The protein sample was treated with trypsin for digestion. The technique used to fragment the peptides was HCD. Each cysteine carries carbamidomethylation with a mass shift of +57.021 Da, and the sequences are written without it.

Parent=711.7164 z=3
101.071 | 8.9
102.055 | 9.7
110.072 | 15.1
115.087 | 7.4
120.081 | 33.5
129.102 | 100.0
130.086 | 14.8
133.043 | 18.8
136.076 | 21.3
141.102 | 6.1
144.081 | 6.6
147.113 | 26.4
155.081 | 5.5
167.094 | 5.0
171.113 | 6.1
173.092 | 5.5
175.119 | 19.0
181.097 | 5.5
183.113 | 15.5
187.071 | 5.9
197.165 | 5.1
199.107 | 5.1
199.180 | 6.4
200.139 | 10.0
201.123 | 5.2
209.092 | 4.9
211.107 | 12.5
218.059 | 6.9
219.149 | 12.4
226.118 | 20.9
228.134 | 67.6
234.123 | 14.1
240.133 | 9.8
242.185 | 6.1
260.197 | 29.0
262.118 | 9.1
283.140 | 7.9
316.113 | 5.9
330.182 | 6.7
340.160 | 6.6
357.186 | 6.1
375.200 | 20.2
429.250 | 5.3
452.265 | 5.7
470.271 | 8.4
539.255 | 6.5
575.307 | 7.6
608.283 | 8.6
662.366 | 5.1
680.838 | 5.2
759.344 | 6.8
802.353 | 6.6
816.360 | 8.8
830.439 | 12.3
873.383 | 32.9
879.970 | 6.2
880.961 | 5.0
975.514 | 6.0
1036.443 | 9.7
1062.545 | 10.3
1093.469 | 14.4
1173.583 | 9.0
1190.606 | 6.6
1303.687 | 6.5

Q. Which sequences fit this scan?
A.
  INFVGGNKLQSTGNKAEDIK: very high, 99%

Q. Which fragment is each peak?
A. 147.113 (y1); 260.197 (y2); 575.307 (y5); 975.514 (y9); 1062.545 (y10); 1190.606 (y11); 1303.687 (y12); 228.134 (b2); 375.200 (b3); 879.970 (b17++); 129.102 (y1-H2O); 130.086 (y1-NH3); 242.185 (y2-H2O); 1173.583 (y11-NH3); 211.107 (b2-NH3); 200.139 (a2); 316.113 (internal AED); 357.186 (internal GGNK); 101.071 (Imm-Q); 102.055 (Imm-E); 120.081 (Imm-F)